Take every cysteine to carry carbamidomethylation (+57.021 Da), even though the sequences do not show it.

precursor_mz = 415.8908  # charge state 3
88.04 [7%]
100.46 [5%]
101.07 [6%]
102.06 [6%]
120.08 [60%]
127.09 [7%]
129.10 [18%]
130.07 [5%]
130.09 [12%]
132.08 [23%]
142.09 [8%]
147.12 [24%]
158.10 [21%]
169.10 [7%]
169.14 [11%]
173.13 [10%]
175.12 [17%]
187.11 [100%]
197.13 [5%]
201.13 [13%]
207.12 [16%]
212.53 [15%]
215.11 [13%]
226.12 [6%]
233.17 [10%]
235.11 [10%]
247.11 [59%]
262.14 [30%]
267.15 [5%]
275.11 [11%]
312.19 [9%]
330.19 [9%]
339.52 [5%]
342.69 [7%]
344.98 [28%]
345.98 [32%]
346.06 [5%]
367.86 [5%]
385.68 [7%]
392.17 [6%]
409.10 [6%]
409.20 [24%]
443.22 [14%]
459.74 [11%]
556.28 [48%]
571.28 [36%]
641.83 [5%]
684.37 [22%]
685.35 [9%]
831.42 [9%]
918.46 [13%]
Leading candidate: DVLSFIQMHR (secure)
Modifications: none | Elemental formula: C55H88N16O15S | Backbone bonds with an ion: 8 of 9 | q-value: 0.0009 | Protein: Cap-specific mRNA (nucleoside-2'-O-)-methyltransferase 1 (CMTR1, Q8N1G2) | Residues: 825-834 | Observed mass: 1244.651 Da | Specificity: one end was not made by the enzyme | Residues whose order the peaks leave open: D1-V2
Fragment matches: 175.12: y1, 312.19: y2, 443.22: y3, 571.28: y4, 684.37: y5, 342.69: y5^2, 831.42: y6, 918.46: y7, 459.74: y7^2, 215.11: b2, 88.04: a1, 187.11: a2, 101.07: imm Q, 120.08: imm F

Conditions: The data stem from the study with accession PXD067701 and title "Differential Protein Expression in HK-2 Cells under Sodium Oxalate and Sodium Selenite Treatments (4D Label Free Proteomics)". The sample under study is from Homo sapiens. Recorded for this sample: strain: HK-2; material: cells. Peptides were generated by digestion with trypsin. Setup: Q Exactive, HCD.